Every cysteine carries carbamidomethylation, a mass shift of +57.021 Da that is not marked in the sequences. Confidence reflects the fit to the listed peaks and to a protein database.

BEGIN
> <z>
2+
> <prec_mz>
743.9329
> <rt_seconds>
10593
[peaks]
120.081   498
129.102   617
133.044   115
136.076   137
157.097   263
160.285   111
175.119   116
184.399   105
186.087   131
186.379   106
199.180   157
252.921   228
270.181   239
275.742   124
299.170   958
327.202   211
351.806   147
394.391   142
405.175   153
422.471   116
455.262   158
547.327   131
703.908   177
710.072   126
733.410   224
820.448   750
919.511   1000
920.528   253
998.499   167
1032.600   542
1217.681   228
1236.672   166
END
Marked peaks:
y1+ +R	175.119
y5+	547.327
y7+ +SV	733.410
y8+ +S	820.448
y9+ +V	919.511
y10+ +I	1032.600
y12+ +GQ	1217.681
b1+ +[+43.0058]-L	157.097
b2+ +I	270.181
b3+ +G	327.202
b4+ +Q	455.262
a1+	129.102
internal-GQ	186.087
internal-IGQ	299.170
Best hit: [+43.0058]-LIGQIVSSVTASLR
Match probability: 85%
Formula: C64H115N19O21
Calculated mass: 1485.8515 Da
Precursor mass error: -0.2 ppm
Explained intensity: 65%
Bonds covered: 9 of 13
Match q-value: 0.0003
Residues the ladder does not order: S8-V9, T10-L13

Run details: The sample material stems from Nematostella vectensis. The digestion used trypsin. Spectra were acquired by HCD fragmentation; the instrument was Q Exactive.